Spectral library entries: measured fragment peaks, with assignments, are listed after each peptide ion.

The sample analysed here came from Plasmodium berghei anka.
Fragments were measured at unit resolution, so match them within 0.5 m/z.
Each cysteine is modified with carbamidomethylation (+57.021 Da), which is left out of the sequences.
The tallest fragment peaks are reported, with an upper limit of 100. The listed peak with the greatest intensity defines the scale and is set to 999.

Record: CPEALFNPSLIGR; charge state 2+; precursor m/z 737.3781
120.14 = 149 (imm. F)
129.14 = 128
130.09 = 47
131.13 = 46
133.08 = 172 (a1)
136.10 = 82
139.11 = 66
143.13 = 42
159.17 = 48
167.09 = 76
173.12 = 67
175.12 = 125 (y1)
183.14 = 64
185.20 = 85
186.16 = 42
187.13 = 96
199.16 = 159
200.17 = 44
201.16 = 124
212.11 = 76
213.07 = 159
215.15 = 66 (y2-NH3)
217.10 = 43
226.25 = 50
227.15 = 197
228.15 = 52
229.15 = 47
230.12 = 144 (a2)
231.14 = 46
232.15 = 188 (y2)
233.12 = 70
240.15 = 121 (b2-H2O)
241.09 = 230 (b2-NH3)
242.12 = 43
244.19 = 50
245.16 = 41
249.10 = 44
257.25 = 46
258.14 = 280 (b2)
261.20 = 42
262.18 = 55
274.16 = 42
278.18 = 78
280.12 = 78
296.17 = 57
298.19 = 403
299.16 = 66
314.22 = 49
315.22 = 46
324.16 = 46
328.14 = 81 (y3-NH3)
329.10 = 43
342.08 = 100
345.19 = 130 (y3)
367.13 = 54
369.20 = 71 (b3-H2O)
370.12 = 241
371.07 = 46
375.16 = 41
383.19 = 114
387.08 = 794 (b3)
388.09 = 111 (b3 iso1)
395.11 = 52
411.19 = 169
412.17 = 89
413.17 = 64
423.22 = 46
428.25 = 63
430.19 = 136 (a4)
440.17 = 92 (b4-H2O)
441.14 = 180
458.14 = 464 (b4)
459.20 = 88 (b4 iso1)
525.24 = 52
526.21 = 71
530.26 = 46
543.22 = 116 (a5)
545.27 = 70 (y5)
554.16 = 61
558.21 = 47
560.13 = 49
566.28 = 46
571.16 = 132 (b5)
624.30 = 47 (y6-H2O)
625.29 = 91
642.37 = 856 (y6)
643.35 = 189 (y6 iso1)
655.27 = 42
657.46 = 54
672.26 = 52
719.42 = 42
728.60 = 164 (precursor-H2O^2+)
756.38 = 555 (y7)
757.37 = 135 (y7 iso1)
903.47 = 999 (y8)
904.44 = 353 (y8 iso1)
1016.58 = 576 (y9)
1017.56 = 225 (y9 iso1)
1087.60 = 383 (y10)
1088.60 = 153 (y10 iso1)
Reliability: firm, 99%